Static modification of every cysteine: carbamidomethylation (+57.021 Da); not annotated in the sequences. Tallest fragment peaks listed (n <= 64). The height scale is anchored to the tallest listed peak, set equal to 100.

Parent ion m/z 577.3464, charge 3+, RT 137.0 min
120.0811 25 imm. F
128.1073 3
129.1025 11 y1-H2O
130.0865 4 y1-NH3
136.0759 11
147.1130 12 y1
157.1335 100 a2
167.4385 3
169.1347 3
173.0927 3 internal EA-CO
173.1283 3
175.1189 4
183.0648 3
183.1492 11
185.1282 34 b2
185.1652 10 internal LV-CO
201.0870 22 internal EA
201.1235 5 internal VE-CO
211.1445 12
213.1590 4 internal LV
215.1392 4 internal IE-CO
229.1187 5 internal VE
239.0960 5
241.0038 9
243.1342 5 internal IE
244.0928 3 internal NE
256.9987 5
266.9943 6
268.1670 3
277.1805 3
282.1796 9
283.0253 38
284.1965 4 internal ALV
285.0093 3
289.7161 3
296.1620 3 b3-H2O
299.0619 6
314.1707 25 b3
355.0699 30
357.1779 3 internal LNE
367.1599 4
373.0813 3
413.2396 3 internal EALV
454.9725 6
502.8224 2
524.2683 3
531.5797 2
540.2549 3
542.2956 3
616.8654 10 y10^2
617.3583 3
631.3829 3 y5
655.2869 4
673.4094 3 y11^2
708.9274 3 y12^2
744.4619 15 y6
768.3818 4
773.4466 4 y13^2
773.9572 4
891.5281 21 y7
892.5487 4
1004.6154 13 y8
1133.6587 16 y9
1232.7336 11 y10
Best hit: AIEALVELFLNELKK (prob. 0.99)
Calculated mass: 1729.0026 Da; Error: +8.5 ppm; Bonds covered: 10 of 14; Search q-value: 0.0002; Measured neutral mass: 1729.017 Da; Residues the ladder does not order: A1-I2, N11-K14

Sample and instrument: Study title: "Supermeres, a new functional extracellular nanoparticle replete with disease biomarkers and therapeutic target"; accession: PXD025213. The biological source of the sample is Homo sapiens. Cleaved with trypsin. Spectra from Q Exactive Plus, fragmentation method HCD.